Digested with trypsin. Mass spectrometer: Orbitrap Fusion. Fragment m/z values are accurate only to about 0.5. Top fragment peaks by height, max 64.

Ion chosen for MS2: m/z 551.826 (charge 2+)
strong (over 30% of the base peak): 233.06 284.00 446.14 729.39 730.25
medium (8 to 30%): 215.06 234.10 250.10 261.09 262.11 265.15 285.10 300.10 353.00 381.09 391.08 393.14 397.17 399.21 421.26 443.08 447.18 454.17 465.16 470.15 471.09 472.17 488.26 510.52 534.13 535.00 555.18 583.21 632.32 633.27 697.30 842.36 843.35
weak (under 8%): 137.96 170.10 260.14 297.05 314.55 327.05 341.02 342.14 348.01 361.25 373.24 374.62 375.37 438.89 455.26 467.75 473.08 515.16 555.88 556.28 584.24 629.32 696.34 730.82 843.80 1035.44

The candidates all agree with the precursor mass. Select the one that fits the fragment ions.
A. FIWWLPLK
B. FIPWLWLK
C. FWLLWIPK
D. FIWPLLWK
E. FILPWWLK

Answer: E
Counting the matched b and y ions gives 8 for A, 7 for B, 1 for C, 5 for D and 10 for E.

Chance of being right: 99%
Peak labels: y2 260.14, y3 446.14, y4 632.32, y5 729.39, y6 842.36, b2 261.09, a2 233.06, a5 629.32, y5 M+1 730.25